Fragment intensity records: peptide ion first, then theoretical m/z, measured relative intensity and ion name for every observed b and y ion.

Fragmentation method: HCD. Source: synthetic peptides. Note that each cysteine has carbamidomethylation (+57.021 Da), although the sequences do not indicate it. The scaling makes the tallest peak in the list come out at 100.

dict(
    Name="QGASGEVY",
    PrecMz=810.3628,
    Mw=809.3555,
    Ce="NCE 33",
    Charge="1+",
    mz_values=[182.081, 186.087, 257.124, 281.150, 344.156, 401.178, 530.221, 629.289],
    intensity_values=[33, 67, 100, 58, 48, 15, 97, 52],
    annotation=["y1", "b2", "b3", "y2", "b4", "b5", "b6", "b7"]
)

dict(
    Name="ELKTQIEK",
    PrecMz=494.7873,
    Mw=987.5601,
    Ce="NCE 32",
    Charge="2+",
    mz_values=[147.113, 276.155, 373.724, 389.239, 430.266, 517.298, 600.335, 618.346, 746.441],
    intensity_values=[56, 32, 40, 17, 17, 14, 31, 100, 74],
    annotation=["y1", "y2", "y6²⁺", "y3", "y7²⁺", "y4", "b5", "y5", "y6"]
)

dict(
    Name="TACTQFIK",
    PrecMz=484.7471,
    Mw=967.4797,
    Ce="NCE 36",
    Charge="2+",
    mz_values=[147.113, 173.092, 260.197, 333.123, 398.705, 407.265, 535.324, 636.372, 796.402, 867.439],
    intensity_values=[86, 82, 49, 10, 7, 76, 30, 81, 100, 30],
    annotation=["y1", "b2", "y2", "b3", "y6²⁺", "y3", "y4", "y5", "y6", "y7"]
)

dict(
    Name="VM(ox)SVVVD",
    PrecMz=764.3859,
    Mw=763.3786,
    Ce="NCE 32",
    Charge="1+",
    mz_values=[233.113, 247.111, 334.143, 433.212, 532.280],
    intensity_values=[11, 93, 86, 100, 34],
    annotation=["y2", "b2", "b3", "b4", "b5"]
)

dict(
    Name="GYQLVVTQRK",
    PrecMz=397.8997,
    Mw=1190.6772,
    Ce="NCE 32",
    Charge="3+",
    mz_values=[147.113, 216.140, 221.092, 266.664, 303.214, 316.198, 349.151, 365.732, 422.274, 431.272, 462.235, 486.303, 532.320, 561.303, 567.835, 631.389, 730.457, 843.541],
    intensity_values=[91, 5, 17, 10, 9, 28, 7, 53, 30, 21, 2, 81, 100, 2, 15, 94, 57, 6],
    annotation=["y1", "y3²⁺", "b2", "y4²⁺", "y2", "y5²⁺", "b3", "y6²⁺", "y7²⁺", "y3", "b4", "y8²⁺", "y4", "b5", "y9²⁺", "y5", "y6", "y7"]
)

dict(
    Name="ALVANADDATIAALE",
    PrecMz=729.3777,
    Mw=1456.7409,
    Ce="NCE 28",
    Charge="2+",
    mz_values=[148.060, 185.128, 261.145, 284.197, 332.182, 355.234, 403.219, 469.277, 516.303, 540.314, 617.350, 655.341, 770.368, 841.405, 942.453, 1055.537, 1126.574, 1197.611],
    intensity_values=[41, 48, 100, 26, 9, 12, 9, 6, 2, 7, 2, 4, 5, 7, 41, 12, 15, 22],
    annotation=["y1", "b2", "y2", "b3", "y3", "b4", "y4", "b5", "y5", "b6", "y6", "b7", "b8", "b9", "b10", "b11", "b12", "b13"]
)

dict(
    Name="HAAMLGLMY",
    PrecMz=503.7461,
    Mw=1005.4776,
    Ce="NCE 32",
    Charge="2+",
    mz_values=[182.081, 209.103, 280.140, 291.147, 313.122, 411.181, 524.265, 581.286, 694.370, 825.411],
    intensity_values=[81, 12, 11, 4, 32, 12, 13, 87, 100, 16],
    annotation=["y1", "b2", "b3", "b6²⁺", "y2", "b4", "b5", "b6", "b7", "b8"]
)

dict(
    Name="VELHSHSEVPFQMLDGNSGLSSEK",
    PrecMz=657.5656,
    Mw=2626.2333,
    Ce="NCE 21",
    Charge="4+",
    mz_values=[147.113, 229.118, 354.182, 363.187, 411.204, 421.544, 439.714, 450.219, 460.217, 464.230, 497.228, 507.910, 509.751, 545.605, 553.770, 558.278, 563.304, 583.947, 619.290, 620.325, 631.812, 669.979, 683.319, 695.841, 707.357, 761.361, 790.384, 805.380, 817.903, 821.400, 875.417, 878.421, 903.928, 919.427, 993.448, 1018.495, 1032.976, 1089.518, 1106.532, 1237.573],
    intensity_values=[2, 6, 2, 4, 2, 1, 1, 10, 3, 22, 4, 7, 15, 6, 8, 11, 4, 2, 3, 19, 18, 9, 3, 100, 13, 60, 1, 4, 5, 7, 6, 19, 2, 2, 39, 15, 2, 3, 7, 3],
    annotation=["y1", "b2", "y7²⁺", "y3", "y8²⁺", "b11³⁺", "y9²⁺", "y4", "b8²⁺", "b12³⁺", "y10²⁺", "b13³⁺", "b9²⁺", "b14³⁺", "y11²⁺", "b10²⁺", "y5", "b15³⁺", "y12²⁺", "y6", "b11²⁺", "b18³⁺", "y13²⁺", "b12²⁺", "y7", "b13²⁺", "b7", "y15²⁺", "b14²⁺", "y8", "b15²⁺", "y9", "b16²⁺", "b8", "y10", "b9", "b19²⁺", "b20²⁺", "y11", "y12"]
)

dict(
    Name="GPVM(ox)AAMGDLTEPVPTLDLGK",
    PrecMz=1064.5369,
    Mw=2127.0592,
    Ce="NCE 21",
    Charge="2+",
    mz_values=[147.113, 204.134, 254.150, 317.218, 401.185, 432.245, 472.222, 543.260, 545.329, 646.377, 674.300, 731.321, 743.430, 842.498, 846.348, 937.966, 939.551, 959.432, 987.500, 1036.026, 1060.480, 1068.594, 1169.641, 1189.523, 1282.725, 1286.576, 1385.644, 1397.752, 1454.774, 1583.744, 1585.814, 1656.851, 1696.828, 1727.888, 1811.855, 1924.939, 1981.961],
    intensity_values=[3, 12, 2, 14, 11, 22, 13, 26, 7, 3, 40, 9, 100, 2, 22, 11, 72, 19, 2, 2, 19, 29, 33, 42, 19, 2, 52, 11, 41, 3, 25, 13, 7, 6, 5, 5, 1],
    annotation=["y1", "y2", "b3", "y3", "b4", "y4", "b5", "b6", "y5", "y6", "b7", "b8", "y7", "y8", "b9", "y18²⁺", "y9", "b10", "y19²⁺", "y20²⁺", "b11", "y10", "y11", "b12", "y12", "b13", "b14", "y13", "y14", "b16", "y15", "y16", "b17", "y17", "b18", "b19", "b20"]
)

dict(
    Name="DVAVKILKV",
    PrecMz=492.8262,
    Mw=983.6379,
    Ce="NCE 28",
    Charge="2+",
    mz_values=[118.086, 215.103, 246.181, 286.140, 300.726, 350.260, 359.265, 385.208, 385.779, 434.287, 435.313, 472.349, 513.303, 600.444, 626.387, 699.513, 739.471, 770.550, 867.566],
    intensity_values=[13, 100, 30, 63, 4, 4, 11, 20, 70, 4, 22, 13, 4, 39, 22, 26, 24, 80, 2],
    annotation=["y1", "b2", "y2", "b3", "y5²⁺", "y6²⁺", "y3", "b4", "y7²⁺", "b8²⁺", "y8²⁺", "y4", "b5", "y5", "b6", "y6", "b7", "y7", "b8"]
)

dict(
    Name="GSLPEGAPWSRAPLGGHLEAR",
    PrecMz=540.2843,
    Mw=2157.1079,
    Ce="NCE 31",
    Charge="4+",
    mz_values=[145.061, 175.119, 246.156, 258.145, 313.174, 341.685, 370.196, 375.199, 475.264, 488.283, 516.279, 539.958, 558.966, 601.980, 605.304, 625.342, 632.349, 634.331, 682.363, 725.389, 739.385, 773.916, 809.434, 837.945, 852.469, 902.466, 949.521, 1020.559],
    intensity_values=[3, 3, 14, 3, 6, 1, 4, 7, 3, 13, 60, 7, 31, 23, 1, 3, 9, 67, 1, 13, 7, 100, 7, 57, 1, 31, 4, 1],
    annotation=["b2", "y1", "y2", "b3", "y5²⁺", "y6²⁺", "y7²⁺", "y3", "y9²⁺", "y4", "y14³⁺", "y15³⁺", "y16³⁺", "y17³⁺", "b12²⁺", "y5", "y12²⁺", "y18³⁺", "y6", "y13²⁺", "y7", "y14²⁺", "y15²⁺", "y16²⁺", "y8", "y17²⁺", "y9", "y10"]
)

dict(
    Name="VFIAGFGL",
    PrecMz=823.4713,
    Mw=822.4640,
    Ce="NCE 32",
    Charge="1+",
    mz_values=[132.102, 189.123, 247.144, 336.192, 360.228, 393.213, 431.265, 464.250, 488.287, 577.334, 635.355, 692.377],
    intensity_values=[2, 13, 100, 15, 45, 6, 7, 14, 10, 6, 4, 2],
    annotation=["y1", "y2", "b2", "y3", "b3", "y4", "b4", "y5", "b5", "y6", "b6", "b7"]
)

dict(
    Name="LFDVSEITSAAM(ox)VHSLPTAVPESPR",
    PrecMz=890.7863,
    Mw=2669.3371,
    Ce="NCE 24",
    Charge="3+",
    mz_values=[261.160, 359.204, 376.187, 475.255, 477.256, 562.287, 585.299, 645.844, 684.367, 691.330, 755.405, 768.896, 804.414, 839.933, 859.427, 883.449, 905.461, 933.973, 953.505, 990.515, 992.494, 1055.036, 1098.552, 1148.086, 1153.621, 1205.600, 1279.134, 1290.680],
    intensity_values=[22, 4, 63, 20, 6, 8, 37, 4, 4, 18, 2, 8, 35, 18, 2, 47, 6, 100, 39, 59, 2, 35, 98, 16, 6, 37, 2, 6],
    annotation=["b2", "y3", "b3", "b4", "y9²⁺", "b5", "y5", "y12²⁺", "y6", "b6", "y7", "y14²⁺", "b7", "y16²⁺", "b16²⁺", "y17²⁺", "b8", "y18²⁺", "y9", "y19²⁺", "b9", "y20²⁺", "y21²⁺", "y22²⁺", "y11", "y23²⁺", "y24²⁺", "y12"]
)